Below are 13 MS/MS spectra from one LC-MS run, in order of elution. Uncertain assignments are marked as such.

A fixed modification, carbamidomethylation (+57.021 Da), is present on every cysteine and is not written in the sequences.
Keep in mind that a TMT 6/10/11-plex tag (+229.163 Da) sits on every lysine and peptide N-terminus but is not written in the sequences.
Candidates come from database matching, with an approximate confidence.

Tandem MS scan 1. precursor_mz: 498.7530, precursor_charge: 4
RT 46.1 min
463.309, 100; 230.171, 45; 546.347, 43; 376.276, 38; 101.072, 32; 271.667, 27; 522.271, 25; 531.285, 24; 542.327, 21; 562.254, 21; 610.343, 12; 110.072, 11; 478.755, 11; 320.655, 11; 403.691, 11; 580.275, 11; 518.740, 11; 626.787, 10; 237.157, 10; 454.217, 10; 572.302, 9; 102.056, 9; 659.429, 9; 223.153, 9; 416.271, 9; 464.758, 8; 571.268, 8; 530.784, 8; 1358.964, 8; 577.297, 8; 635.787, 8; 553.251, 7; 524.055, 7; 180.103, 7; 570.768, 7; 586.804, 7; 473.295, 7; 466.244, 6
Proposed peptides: {"SRS(ph)PSTESQLM(ox)SK": "95%"}
Formula: C73[13C]8H141N20[15N]2O31PS; Matched intensity: 73%
Assigned peaks:
463.309, 100 y2; 230.171, 45 cleaved tag; 546.347, 43 y3-CH4SO; 376.276, 38 y1; 101.072, 32 Imm-Q; 271.667, 27 b3-H3PO4(2+); 522.271, 25 b8-H3PO4(2+); 531.285, 24 unassigned; 542.327, 21 b3-H3PO4; 562.254, 21 b8-H2O(2+); 610.343, 12 y3; 110.072, 11 unassigned; 478.755, 11 b7-H3PO4(2+); 320.655, 11 b3(2+); 403.691, 11 b5-H2O(2+); 580.275, 11 unassigned; 518.740, 11 b7-H2O(2+); 626.787, 10 unassigned; 237.157, 10 b2(2+); 454.217, 10 b6-H2O(2+); 572.302, 9 unassigned; 102.056, 9 Imm-E; 659.429, 9 y4-CH4SO; 223.153, 9 y2-H2O(2+); 416.271, 9 unassigned; 464.758, 8 unassigned; 571.268, 8 unassigned; 530.784, 8 unassigned; 1358.964, 8 unassigned; 577.297, 8 unassigned; 635.787, 8 unassigned; 553.251, 7 unassigned; 524.055, 7 unassigned; 180.103, 7 unassigned; 570.768, 7 unassigned; 586.804, 7 unassigned; 473.295, 7 unassigned; 466.244, 6 unassigned

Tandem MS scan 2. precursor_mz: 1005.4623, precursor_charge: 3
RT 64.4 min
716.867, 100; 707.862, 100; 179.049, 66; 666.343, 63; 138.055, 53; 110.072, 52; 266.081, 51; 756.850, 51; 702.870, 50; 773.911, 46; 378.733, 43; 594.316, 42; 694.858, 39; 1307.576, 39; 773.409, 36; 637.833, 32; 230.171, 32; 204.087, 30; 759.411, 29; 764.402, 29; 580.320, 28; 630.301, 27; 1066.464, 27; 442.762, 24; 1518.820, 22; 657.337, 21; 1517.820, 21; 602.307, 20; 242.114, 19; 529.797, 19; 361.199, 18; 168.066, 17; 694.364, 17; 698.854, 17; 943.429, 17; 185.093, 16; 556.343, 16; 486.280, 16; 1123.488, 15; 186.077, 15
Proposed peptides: {"SRTLS(ph)QSSESGTLPSGPPGHTM(ox)EVSC": "50%", "S(ph)RTLSQSSESGTLPSGPPGHTM(ox)EVSC": "25%", "SRT(ph)LSQSSESGTLPSGPPGHTM(ox)EVSC": "15%"}
Too few site-determining ions to place the modification firmly.
Assigned peaks for the leading candidate:
716.867, 100 b12-H3PO4(2+); 707.862, 100 unassigned; 179.049, 66 y1; 666.343, 63 b11-H3PO4(2+); 138.055, 53 unassigned; 110.072, 52 Imm-H; 266.081, 51 y2; 756.850, 51 b12-H2O(2+); 702.870, 50 unassigned; 773.911, 46 b13-H3PO4(2+) M+1; 378.733, 43 b5-H3PO4(2+); 594.316, 42 b9-H3PO4(2+); 694.858, 39 unassigned; 1307.576, 39 y13-CH4SO; 773.409, 36 b13-H3PO4(2+); 637.833, 32 b10-H3PO4(2+); 230.171, 32 cleaved tag; 204.087, 30 unassigned; 759.411, 29 unassigned; 764.402, 29 unassigned; 580.320, 28 unassigned; 630.301, 27 unassigned; 1066.464, 27 y10-CH4SO; 442.762, 24 b6-H3PO4(2+); 1518.820, 22 unassigned; 657.337, 21 unassigned; 1517.820, 21 unassigned; 602.307, 20 unassigned; 242.114, 19 PSG internal; 529.797, 19 b8-H3PO4(2+); 361.199, 18 unassigned; 168.066, 17 unassigned; 694.364, 17 unassigned; 698.854, 17 unassigned; 943.429, 17 unassigned; 185.093, 16 PS internal; 556.343, 16 b3-H2O; 486.280, 16 b7-H3PO4(2+); 1123.488, 15 y11-CH4SO; 186.077, 15 unassigned

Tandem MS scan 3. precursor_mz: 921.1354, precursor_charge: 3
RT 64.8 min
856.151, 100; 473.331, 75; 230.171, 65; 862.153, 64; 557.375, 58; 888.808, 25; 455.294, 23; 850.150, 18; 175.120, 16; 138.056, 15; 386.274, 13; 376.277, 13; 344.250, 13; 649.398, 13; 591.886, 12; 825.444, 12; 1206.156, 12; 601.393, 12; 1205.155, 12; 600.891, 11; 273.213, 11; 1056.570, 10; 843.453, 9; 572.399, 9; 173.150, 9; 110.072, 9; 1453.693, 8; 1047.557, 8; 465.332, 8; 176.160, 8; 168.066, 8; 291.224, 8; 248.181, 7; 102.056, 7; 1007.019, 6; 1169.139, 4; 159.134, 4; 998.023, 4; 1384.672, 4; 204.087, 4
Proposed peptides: {"RS(ph)PSADQSLDDS(ph)PSKVPK": "70%", "RSPSADQS(ph)LDDS(ph)PSKVPK": "20%", "RSPS(ph)ADQSLDDS(ph)PSKVPK": "5%"}
Too few site-determining ions to place the modification firmly.
Assigned peaks for the leading candidate:
856.151, 100 unassigned; 473.331, 75 y2; 230.171, 65 cleaved tag; 862.153, 64 unassigned; 557.375, 58 y6(2+); 888.808, 25 unassigned; 455.294, 23 b2-H3PO4; 850.150, 18 unassigned; 175.120, 16 unassigned; 138.056, 15 unassigned; 386.274, 13 b1; 376.277, 13 y1; 344.250, 13 unassigned; 649.398, 13 y8-H3PO4(2+); 591.886, 12 y7-H3PO4(2+); 825.444, 12 b6-H3PO4; 1206.156, 12 unassigned; 601.393, 12 unassigned; 1205.155, 12 unassigned; 600.891, 11 unassigned; 273.213, 11 unassigned; 1056.570, 10 unassigned; 843.453, 9 unassigned; 572.399, 9 y3; 173.150, 9 unassigned; 110.072, 9 unassigned; 1453.693, 8 unassigned; 1047.557, 8 unassigned; 465.332, 8 y4(2+); 176.160, 8 unassigned; 168.066, 8 unassigned; 291.224, 8 unassigned; 248.181, 7 unassigned; 102.056, 7 unassigned; 1007.019, 6 unassigned; 1169.139, 4 unassigned; 159.134, 4 unassigned; 998.023, 4 unassigned; 1384.672, 4 unassigned; 204.087, 4 unassigned

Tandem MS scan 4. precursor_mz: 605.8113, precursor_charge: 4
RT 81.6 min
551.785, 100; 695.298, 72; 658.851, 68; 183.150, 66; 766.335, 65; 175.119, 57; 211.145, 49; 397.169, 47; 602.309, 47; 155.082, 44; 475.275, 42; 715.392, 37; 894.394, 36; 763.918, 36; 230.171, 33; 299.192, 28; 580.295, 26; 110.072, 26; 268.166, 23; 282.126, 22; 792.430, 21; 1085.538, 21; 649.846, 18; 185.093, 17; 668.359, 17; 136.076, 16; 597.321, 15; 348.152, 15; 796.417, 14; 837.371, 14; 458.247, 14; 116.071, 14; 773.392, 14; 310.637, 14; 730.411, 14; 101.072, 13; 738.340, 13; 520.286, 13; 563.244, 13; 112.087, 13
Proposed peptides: {"S(ph)PSGGAAGPLLTPSQSLDGSRR": "99%"}
Formula: C95[13C]4H168N30[15N]O37P; Matched intensity: 85%
Assigned peaks:
551.785, 100 y10(2+); 695.298, 72 b5; 658.851, 68 y12(2+); 183.150, 66 PL-CO internal; 766.335, 65 b6; 175.119, 57 y1; 211.145, 49 PL internal; 397.169, 47 b1; 602.309, 47 y11(2+); 155.082, 44 GP internal; 475.275, 42 y4; 715.392, 37 y13(2+); 894.394, 36 b8; 763.918, 36 y14(2+); 230.171, 33 cleaved tag; 299.192, 28 unassigned; 580.295, 26 unassigned; 110.072, 26 unassigned; 268.166, 23 GPL internal; 282.126, 22 unassigned; 792.430, 21 y15(2+); 1085.538, 21 y10-NH3; 649.846, 18 y12-H2O(2+); 185.093, 17 PS internal; 668.359, 17 b6-H3PO4; 136.076, 16 unassigned; 597.321, 15 b5-H3PO4; 348.152, 15 unassigned; 796.417, 14 b8-H3PO4; 837.371, 14 b7; 458.247, 14 y4-NH3; 116.071, 14 unassigned; 773.392, 14 y7-NH3; 310.637, 14 unassigned; 730.411, 14 unassigned; 101.072, 13 Imm-Q; 738.340, 13 a6; 520.286, 13 unassigned; 563.244, 13 b3-H2O; 112.087, 13 Imm-R-NH3

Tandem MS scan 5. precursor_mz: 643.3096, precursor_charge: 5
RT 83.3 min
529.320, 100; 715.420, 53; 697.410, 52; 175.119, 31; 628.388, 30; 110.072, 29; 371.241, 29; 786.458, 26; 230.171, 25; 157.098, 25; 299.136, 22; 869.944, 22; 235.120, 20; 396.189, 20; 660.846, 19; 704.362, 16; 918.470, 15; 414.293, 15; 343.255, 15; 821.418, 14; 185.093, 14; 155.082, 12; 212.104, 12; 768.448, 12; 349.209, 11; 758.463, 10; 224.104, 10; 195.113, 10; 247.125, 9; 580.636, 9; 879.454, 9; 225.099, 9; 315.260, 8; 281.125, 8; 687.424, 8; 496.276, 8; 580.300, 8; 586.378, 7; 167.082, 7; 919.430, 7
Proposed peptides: {"LADVSAPSGGPPPPHS(ph)PYSGPPSRGS(ph)PVR": "40%", "LADVSAPS(ph)GGPPPPHSPYSGPPSRGS(ph)PVR": "10%", "LADVSAPSGGPPPPHSPYS(ph)GPPSRGS(ph)PVR": "10%", "LADVSAPSGGPPPPHSPY(ph)SGPPSRGS(ph)PVR": "5%"}
Too few site-determining ions to place the modification firmly.
Assigned peaks for the leading candidate:
529.320, 100 b3; 715.420, 53 b5; 697.410, 52 b5-H2O; 175.119, 31 y1; 628.388, 30 b4; 110.072, 29 Imm-H; 371.241, 29 y3; 786.458, 26 b6; 230.171, 25 cleaved tag; 157.098, 25 PS-CO internal; 299.136, 22 PSGG internal; 869.944, 22 unassigned; 235.120, 20 PH internal; 396.189, 20 PSGGP internal; 660.846, 19 unassigned; 704.362, 16 unassigned; 918.470, 15 unassigned; 414.293, 15 b2; 343.255, 15 b1; 821.418, 14 unassigned; 185.093, 14 PS internal; 155.082, 12 GP internal; 212.104, 12 GGP internal; 768.448, 12 b6-H2O; 349.209, 11 unassigned; 758.463, 10 a6; 224.104, 10 unassigned; 195.113, 10 PP internal; 247.125, 9 unassigned; 580.636, 9 unassigned; 879.454, 9 unassigned; 225.099, 9 unassigned; 315.260, 8 a1; 281.125, 8 unassigned; 687.424, 8 a5; 496.276, 8 y10-H3PO4(2+); 580.300, 8 unassigned; 586.378, 7 unassigned; 167.082, 7 PS-H2O internal; 919.430, 7 unassigned

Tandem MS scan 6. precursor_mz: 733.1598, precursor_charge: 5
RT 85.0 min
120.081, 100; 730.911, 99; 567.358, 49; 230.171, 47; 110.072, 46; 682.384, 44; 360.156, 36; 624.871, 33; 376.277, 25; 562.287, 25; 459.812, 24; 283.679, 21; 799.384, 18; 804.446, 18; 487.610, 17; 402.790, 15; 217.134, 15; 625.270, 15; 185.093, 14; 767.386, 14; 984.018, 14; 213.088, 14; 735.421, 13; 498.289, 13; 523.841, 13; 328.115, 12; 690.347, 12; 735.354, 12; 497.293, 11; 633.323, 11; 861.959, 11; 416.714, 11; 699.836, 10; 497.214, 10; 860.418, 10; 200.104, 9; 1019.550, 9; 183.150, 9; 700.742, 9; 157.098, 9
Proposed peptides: {"M(ox)GQAGS(ph)TISNSHAQPFDFPDDSQNAKK": "50%", "M(ox)GQAGST(ph)ISNSHAQPFDFPDDSQNAKK": "20%", "M(ox)GQAGSTIS(ph)NSHAQPFDFPDDSQNAKK": "15%", "M(ox)GQAGSTISNS(ph)HAQPFDFPDDSQNAKK": "15%"}
Too few site-determining ions to place the modification firmly.
Assigned peaks for the leading candidate:
120.081, 100 Imm-F; 730.911, 99 y9(2+); 567.358, 49 y6(2+); 230.171, 47 cleaved tag; 110.072, 46 Imm-H; 682.384, 44 y8(2+); 360.156, 36 PFD internal; 624.871, 33 y7(2+); 376.277, 25 y1; 562.287, 25 b3; 459.812, 24 y4(2+); 283.679, 21 unassigned; 799.384, 18 b14-H3PO4(2+); 804.446, 18 y10(2+); 487.610, 17 y9(3+); 402.790, 15 y3(2+); 217.134, 15 unassigned; 625.270, 15 unassigned; 185.093, 14 PD-CO internal; 767.386, 14 unassigned; 984.018, 14 y13(2+); 213.088, 14 PD internal; 735.421, 13 unassigned; 498.289, 13 b3-CH4SO; 523.841, 13 y5(2+); 328.115, 12 PDD internal; 690.347, 12 b5; 735.354, 12 b13-H3PO4(2+); 497.293, 11 unassigned; 633.323, 11 b4; 861.959, 11 y11(2+); 416.714, 11 unassigned; 699.836, 10 b12-H3PO4(2+); 497.214, 10 unassigned; 860.418, 10 b7-H3PO4; 200.104, 9 QA internal; 1019.550, 9 unassigned; 183.150, 9 unassigned; 700.742, 9 unassigned; 157.098, 9 unassigned

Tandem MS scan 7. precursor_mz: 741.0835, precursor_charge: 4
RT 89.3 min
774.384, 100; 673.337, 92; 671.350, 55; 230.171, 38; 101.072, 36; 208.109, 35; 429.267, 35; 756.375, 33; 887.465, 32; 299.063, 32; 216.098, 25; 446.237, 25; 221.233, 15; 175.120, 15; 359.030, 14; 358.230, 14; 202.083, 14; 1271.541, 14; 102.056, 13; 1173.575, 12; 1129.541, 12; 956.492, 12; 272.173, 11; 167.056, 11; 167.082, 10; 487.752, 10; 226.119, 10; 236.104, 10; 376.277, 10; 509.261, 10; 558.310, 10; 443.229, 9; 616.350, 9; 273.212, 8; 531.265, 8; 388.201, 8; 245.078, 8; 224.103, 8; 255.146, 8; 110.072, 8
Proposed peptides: {"QAEDTISNASSQLSS(ph)PPTS(ph)PQSSPR": "30%", "QAEDTISNASSQLSSPPT(ph)S(ph)PQSSPR": "10%", "QAEDTISNASSQLS(ph)SPPTS(ph)PQSSPR": "10%", "QAEDTISNASS(ph)QLSSPPTS(ph)PQSSPR": "5%"}
Too few site-determining ions to place the modification firmly.
Assigned peaks for the leading candidate:
774.384, 100 b5; 673.337, 92 b4; 671.350, 55 y6; 230.171, 38 cleaved tag; 101.072, 36 Imm-Q; 208.109, 35 unassigned; 429.267, 35 b2; 756.375, 33 b5-H2O; 887.465, 32 b6; 299.063, 32 unassigned; 216.098, 25 SQ internal; 446.237, 25 y4; 221.233, 15 unassigned; 175.120, 15 y1; 359.030, 14 unassigned; 358.230, 14 b1; 202.083, 14 SN internal; 1271.541, 14 unassigned; 102.056, 13 Imm-E; 1173.575, 12 unassigned; 1129.541, 12 unassigned; 956.492, 12 b7-H2O; 272.173, 11 y2; 167.056, 11 unassigned; 167.082, 10 unassigned; 487.752, 10 unassigned; 226.119, 10 PQ internal; 236.104, 10 unassigned; 376.277, 10 unassigned; 509.261, 10 unassigned; 558.310, 10 b3; 443.229, 9 unassigned; 616.350, 9 unassigned; 273.212, 8 unassigned; 531.265, 8 unassigned; 388.201, 8 unassigned; 245.078, 8 ED internal; 224.103, 8 unassigned; 255.146, 8 y2-NH3; 110.072, 8 unassigned

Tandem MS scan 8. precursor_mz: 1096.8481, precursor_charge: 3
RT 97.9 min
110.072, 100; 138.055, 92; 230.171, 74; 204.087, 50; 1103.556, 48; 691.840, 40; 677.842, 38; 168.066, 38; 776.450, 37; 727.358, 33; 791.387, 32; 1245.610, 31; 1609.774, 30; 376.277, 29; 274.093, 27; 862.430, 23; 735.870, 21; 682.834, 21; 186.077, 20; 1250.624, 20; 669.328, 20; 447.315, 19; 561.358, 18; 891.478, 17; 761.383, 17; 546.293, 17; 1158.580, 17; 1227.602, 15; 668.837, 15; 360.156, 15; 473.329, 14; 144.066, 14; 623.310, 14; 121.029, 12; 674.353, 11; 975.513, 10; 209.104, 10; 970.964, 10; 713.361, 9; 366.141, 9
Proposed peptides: {"MGQAGSTIS(ph)NSHAQPFDFPDDSQNAK": "75%", "MGQAGSTISNS(ph)HAQPFDFPDDSQNAK": "25%"}
Too few site-determining ions to place the modification firmly.
Assigned peaks for the leading candidate:
110.072, 100 Imm-H; 138.055, 92 unassigned; 230.171, 74 cleaved tag; 204.087, 50 unassigned; 1103.556, 48 y8; 691.840, 40 b12-H3PO4(2+); 677.842, 38 unassigned; 168.066, 38 unassigned; 776.450, 37 y5; 727.358, 33 b13-H3PO4(2+); 791.387, 32 b14-H3PO4(2+); 1245.610, 31 b11-H3PO4; 1609.774, 30 y12; 376.277, 29 y1; 274.093, 27 unassigned; 862.430, 23 b7; 735.870, 21 unassigned; 682.834, 21 unassigned; 186.077, 20 unassigned; 1250.624, 20 y9; 669.328, 20 unassigned; 447.315, 19 y2; 561.358, 18 y3; 891.478, 17 y6; 761.383, 17 b6; 546.293, 17 b3; 1158.580, 17 b10-H3PO4; 1227.602, 15 unassigned; 668.837, 15 unassigned; 360.156, 15 PFD internal; 473.329, 14 unassigned; 144.066, 14 unassigned; 623.310, 14 unassigned; 121.029, 12 unassigned; 674.353, 11 b5; 975.513, 10 b8; 209.104, 10 HA internal; 970.964, 10 b17-H3PO4(2+); 713.361, 9 unassigned; 366.141, 9 unassigned

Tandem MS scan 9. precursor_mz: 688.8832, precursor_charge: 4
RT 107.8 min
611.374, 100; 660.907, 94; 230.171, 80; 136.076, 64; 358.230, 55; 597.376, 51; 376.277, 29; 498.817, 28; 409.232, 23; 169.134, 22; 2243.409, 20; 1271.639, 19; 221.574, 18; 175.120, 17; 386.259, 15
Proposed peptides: {"QPPKSPQVLYSPVSPLS(ph)PHR": "40%", "QPPKSPQVLY(ph)SPVSPLSPHR": "25%", "QPPKSPQVLYSPVS(ph)PLSPHR": "15%", "QPPKSPQVLYS(ph)PVSPLSPHR": "5%"}
Too few site-determining ions to place the modification firmly.
Assigned peaks for the leading candidate:
611.374, 100 b7(2+); 660.907, 94 b8(2+); 230.171, 80 cleaved tag; 136.076, 64 Imm-Y; 358.230, 55 b1; 597.376, 51 unassigned; 376.277, 29 unassigned; 498.817, 28 b5(2+); 409.232, 23 y3; 169.134, 22 unassigned; 2243.409, 20 unassigned; 1271.639, 19 unassigned; 221.574, 18 unassigned; 175.120, 17 y1; 386.259, 15 unassigned

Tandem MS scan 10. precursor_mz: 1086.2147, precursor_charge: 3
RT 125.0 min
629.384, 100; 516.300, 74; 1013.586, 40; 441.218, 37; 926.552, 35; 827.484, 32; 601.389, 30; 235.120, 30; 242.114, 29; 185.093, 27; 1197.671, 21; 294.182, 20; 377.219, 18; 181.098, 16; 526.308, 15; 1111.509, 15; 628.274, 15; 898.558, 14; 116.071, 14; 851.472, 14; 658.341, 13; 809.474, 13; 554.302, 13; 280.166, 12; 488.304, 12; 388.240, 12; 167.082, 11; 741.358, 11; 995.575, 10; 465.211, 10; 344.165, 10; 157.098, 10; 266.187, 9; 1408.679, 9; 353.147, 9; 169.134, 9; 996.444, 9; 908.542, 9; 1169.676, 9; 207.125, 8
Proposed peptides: {"GTQLPTVSPSPPVM(ox)IPTVPHTEYIEGS(ph)P": "85%"}
Formula: C140[13C]4H228N32[15N]O48PS; Matched intensity: 82%
Assigned peaks:
629.384, 100 b4; 516.300, 74 b3; 1013.586, 40 b8; 441.218, 37 PPVM(ox) internal; 926.552, 35 b7; 827.484, 32 b6; 601.389, 30 a4; 235.120, 30 PH internal; 242.114, 29 y3-H3PO4; 185.093, 27 y2-H3PO4; 1197.671, 21 b10; 294.182, 20 PPV internal; 377.219, 18 unassigned; 181.098, 16 unassigned; 526.308, 15 unassigned; 1111.509, 15 y10-H3PO4; 628.274, 15 PHTEY internal; 898.558, 14 a7; 116.071, 14 y1; 851.472, 14 unassigned; 658.341, 13 unassigned; 809.474, 13 b6-H2O; 554.302, 13 PPVM(ox)I internal; 280.166, 12 unassigned; 488.304, 12 a3; 388.240, 12 b2; 167.082, 11 unassigned; 741.358, 11 PHTEYI internal; 995.575, 10 b8-H2O; 465.211, 10 PHTE internal; 344.165, 10 PVM(ox) internal; 157.098, 10 unassigned; 266.187, 9 unassigned; 1408.679, 9 y13-H3PO4; 353.147, 9 unassigned; 169.134, 9 unassigned; 996.444, 9 unassigned; 908.542, 9 b7-H2O; 1169.676, 9 a10; 207.125, 8 PH-CO internal

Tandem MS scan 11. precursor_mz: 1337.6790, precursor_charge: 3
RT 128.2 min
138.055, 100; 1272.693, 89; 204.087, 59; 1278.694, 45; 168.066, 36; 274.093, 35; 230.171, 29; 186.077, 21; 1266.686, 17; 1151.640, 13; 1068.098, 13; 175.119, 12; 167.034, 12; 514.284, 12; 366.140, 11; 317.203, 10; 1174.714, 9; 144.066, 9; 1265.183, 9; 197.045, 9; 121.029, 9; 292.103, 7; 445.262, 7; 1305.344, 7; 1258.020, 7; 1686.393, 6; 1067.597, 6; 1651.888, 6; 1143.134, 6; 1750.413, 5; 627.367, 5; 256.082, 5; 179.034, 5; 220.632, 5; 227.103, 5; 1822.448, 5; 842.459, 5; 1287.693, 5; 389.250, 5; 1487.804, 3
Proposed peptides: {"SQS(ph)LTNAFNLPEPAPPRPS(ph)LSQDEVKAETIR": "40%", "SQS(ph)LTNAFNLPEPAPPRPSLS(ph)QDEVKAETIR": "35%", "SQSLT(ph)NAFNLPEPAPPRPS(ph)LSQDEVKAETIR": "5%", "SQSLT(ph)NAFNLPEPAPPRPSLS(ph)QDEVKAETIR": "5%"}
Too few site-determining ions to place the modification firmly.
Assigned peaks for the leading candidate:
138.055, 100 unassigned; 1272.693, 89 y9-NH3; 204.087, 59 unassigned; 1278.694, 45 unassigned; 168.066, 36 unassigned; 274.093, 35 unassigned; 230.171, 29 cleaved tag; 186.077, 21 unassigned; 1266.686, 17 unassigned; 1151.640, 13 y19-H3PO4(2+); 1068.098, 13 y17-H3PO4(2+) M+1; 175.119, 12 y1; 167.034, 12 unassigned; 514.284, 12 b3-H3PO4; 366.140, 11 unassigned; 317.203, 10 b1; 1174.714, 9 unassigned; 144.066, 9 unassigned; 1265.183, 9 unassigned; 197.045, 9 unassigned; 121.029, 9 unassigned; 292.103, 7 unassigned; 445.262, 7 b2; 1305.344, 7 unassigned; 1258.020, 7 unassigned; 1686.393, 6 unassigned; 1067.597, 6 y17-H3PO4(2+); 1651.888, 6 unassigned; 1143.134, 6 unassigned; 1750.413, 5 unassigned; 627.367, 5 b4-H3PO4; 256.082, 5 unassigned; 179.034, 5 unassigned; 220.632, 5 unassigned; 227.103, 5 unassigned; 1822.448, 5 unassigned; 842.459, 5 b6-H3PO4; 1287.693, 5 b10-H3PO4; 389.250, 5 y3; 1487.804, 3 y11-NH3

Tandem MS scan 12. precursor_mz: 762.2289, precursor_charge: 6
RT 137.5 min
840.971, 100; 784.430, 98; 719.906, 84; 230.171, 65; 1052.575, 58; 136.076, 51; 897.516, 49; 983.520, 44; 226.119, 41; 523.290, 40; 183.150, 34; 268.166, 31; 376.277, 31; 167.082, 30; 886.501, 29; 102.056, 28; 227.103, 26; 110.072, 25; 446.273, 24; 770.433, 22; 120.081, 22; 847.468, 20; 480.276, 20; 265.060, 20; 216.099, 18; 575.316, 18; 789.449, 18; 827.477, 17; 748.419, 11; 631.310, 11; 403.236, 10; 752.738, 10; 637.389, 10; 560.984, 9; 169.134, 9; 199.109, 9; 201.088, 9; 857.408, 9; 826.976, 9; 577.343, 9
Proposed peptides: {"GVHKEGSLGDELLPLGYAEPEPQEGASAGAPS(ph)PTLELASR": "90%"}
Formula: C191[13C]8H318N49[15N]2O69P; Matched intensity: 76%
Assigned peaks:
840.971, 100 b12(2+); 784.430, 98 b11(2+); 719.906, 84 b10(2+); 230.171, 65 cleaved tag; 1052.575, 58 y10-H3PO4; 136.076, 51 Imm-Y; 897.516, 49 b13(2+); 983.520, 44 unassigned; 226.119, 41 PQ internal; 523.290, 40 b11(3+); 183.150, 34 unassigned; 268.166, 31 PLG internal; 376.277, 31 unassigned; 167.082, 30 unassigned; 886.501, 29 y8; 102.056, 28 Imm-E; 227.103, 26 EP internal; 110.072, 25 Imm-H; 446.273, 24 y4; 770.433, 22 unassigned; 120.081, 22 unassigned; 847.468, 20 unassigned; 480.276, 20 b10(3+); 265.060, 20 PS(ph) internal; 216.099, 18 GAS internal; 575.316, 18 y5; 789.449, 18 y7; 827.477, 17 unassigned; 748.419, 11 unassigned; 631.310, 11 PLGYAE internal; 403.236, 10 unassigned; 752.738, 10 unassigned; 637.389, 10 unassigned; 560.984, 9 b12(3+); 169.134, 9 unassigned; 199.109, 9 PT internal; 201.088, 9 AE internal; 857.408, 9 unassigned; 826.976, 9 unassigned; 577.343, 9 b7(2+)

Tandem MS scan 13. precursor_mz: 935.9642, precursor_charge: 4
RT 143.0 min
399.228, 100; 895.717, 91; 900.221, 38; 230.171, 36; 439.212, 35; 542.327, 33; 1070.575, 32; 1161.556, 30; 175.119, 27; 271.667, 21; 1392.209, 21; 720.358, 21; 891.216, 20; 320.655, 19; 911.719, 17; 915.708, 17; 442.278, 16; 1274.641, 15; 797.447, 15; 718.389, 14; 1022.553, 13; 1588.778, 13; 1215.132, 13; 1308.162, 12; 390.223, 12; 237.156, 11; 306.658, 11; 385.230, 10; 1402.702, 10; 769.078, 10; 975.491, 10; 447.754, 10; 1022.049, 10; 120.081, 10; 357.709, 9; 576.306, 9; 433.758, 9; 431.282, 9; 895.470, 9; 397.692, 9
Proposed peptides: {"SRS(ph)PGTPAGEGSGSPPKWQIGEQEFEALM(ox)R": "80%", "S(ph)RSPGTPAGEGSGSPPKWQIGEQEFEALM(ox)R": "5%"}
Too few site-determining ions to place the modification firmly.
Assigned peaks for the leading candidate:
399.228, 100 b6-H3PO4(2+); 895.717, 91 unassigned; 900.221, 38 unassigned; 230.171, 36 cleaved tag; 439.212, 35 b6-H2O(2+); 542.327, 33 b3-H3PO4; 1070.575, 32 unassigned; 1161.556, 30 y10-CH4SO; 175.119, 27 y1; 271.667, 21 b3-H3PO4(2+); 1392.209, 21 unassigned; 720.358, 21 b14-H3PO4(2+); 891.216, 20 unassigned; 320.655, 19 b3(2+); 911.719, 17 unassigned; 915.708, 17 unassigned; 442.278, 16 y4-CH4SO; 1274.641, 15 y11-CH4SO; 797.447, 15 b6-H3PO4; 718.389, 14 y6-CH4SO; 1022.553, 13 b9-H3PO4; 1588.778, 13 y13-CH4SO; 1215.132, 13 unassigned; 1308.162, 12 unassigned; 390.223, 12 unassigned; 237.156, 11 b2(2+); 306.658, 11 unassigned; 385.230, 10 unassigned; 1402.702, 10 y12-CH4SO; 769.078, 10 unassigned; 975.491, 10 y8-CH4SO; 447.754, 10 b7-H3PO4(2+); 1022.049, 10 unassigned; 120.081, 10 Imm-F; 357.709, 9 unassigned; 576.306, 9 b10-H3PO4(2+); 433.758, 9 unassigned; 431.282, 9 unassigned; 895.470, 9 unassigned; 397.692, 9 b5(2+)

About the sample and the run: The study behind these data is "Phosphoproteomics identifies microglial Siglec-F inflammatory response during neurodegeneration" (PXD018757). The sample was sourced from Mus musculus. For digestion, trypsin was used. Fragmentation mode: HCD.